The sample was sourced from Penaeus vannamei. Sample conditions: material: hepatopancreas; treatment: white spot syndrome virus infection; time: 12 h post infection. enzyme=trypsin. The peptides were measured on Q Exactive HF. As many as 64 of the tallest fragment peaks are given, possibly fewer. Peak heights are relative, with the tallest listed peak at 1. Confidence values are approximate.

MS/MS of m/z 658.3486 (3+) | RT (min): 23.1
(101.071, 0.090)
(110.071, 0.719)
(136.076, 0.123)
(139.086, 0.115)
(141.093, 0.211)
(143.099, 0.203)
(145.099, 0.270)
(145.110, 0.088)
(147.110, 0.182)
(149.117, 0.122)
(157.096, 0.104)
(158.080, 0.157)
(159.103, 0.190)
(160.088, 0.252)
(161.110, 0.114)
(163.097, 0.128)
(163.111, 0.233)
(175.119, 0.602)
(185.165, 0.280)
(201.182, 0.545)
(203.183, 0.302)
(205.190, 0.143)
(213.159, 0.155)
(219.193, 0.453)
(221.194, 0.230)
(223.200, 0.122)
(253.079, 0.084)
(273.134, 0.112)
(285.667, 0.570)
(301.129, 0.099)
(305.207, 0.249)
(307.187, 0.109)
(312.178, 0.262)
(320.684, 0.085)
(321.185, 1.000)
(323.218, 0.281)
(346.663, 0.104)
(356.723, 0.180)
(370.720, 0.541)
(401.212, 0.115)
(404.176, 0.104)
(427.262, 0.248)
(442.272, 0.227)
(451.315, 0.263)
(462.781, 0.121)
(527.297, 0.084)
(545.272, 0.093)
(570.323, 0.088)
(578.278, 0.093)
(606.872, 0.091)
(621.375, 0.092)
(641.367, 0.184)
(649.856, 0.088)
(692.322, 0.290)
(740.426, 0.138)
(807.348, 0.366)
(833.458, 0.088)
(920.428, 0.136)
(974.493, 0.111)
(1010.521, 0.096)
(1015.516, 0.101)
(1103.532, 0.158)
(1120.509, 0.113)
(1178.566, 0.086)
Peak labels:
101.07 immonium Q
110.07 immonium H
175.12 y1
185.17 internal VL-28
213.16 internal VL
285.67 b2^2+
312.18 y2
321.19 b3^2+
346.66 y5^2+
370.72 b4^2+
404.18 y6^2+
427.26 b5^2+
442.27 b1
462.78 b6^2+
527.30 b7^2+
570.32 b2
578.28 y4
641.37 b3
692.32 y5
740.43 b4
807.35 y6
920.43 y7
1120.51 y9
Proposed peptide: (+304.21)-HQAVLAEIN(+0.98)NHEHR - 99%
Mods: an iTRAQ 8-plex tag on the N-terminus and deamidation on N9; Chemical formula: C77[13C]7H133N28[15N]O26; Calculated mass: 1972.0182 Da; Error: +2.9 ppm; Cleavages seen: 12 of 13; Protein match: Spectrin alpha chain (C7M84_018870, A0A3R7LUE4)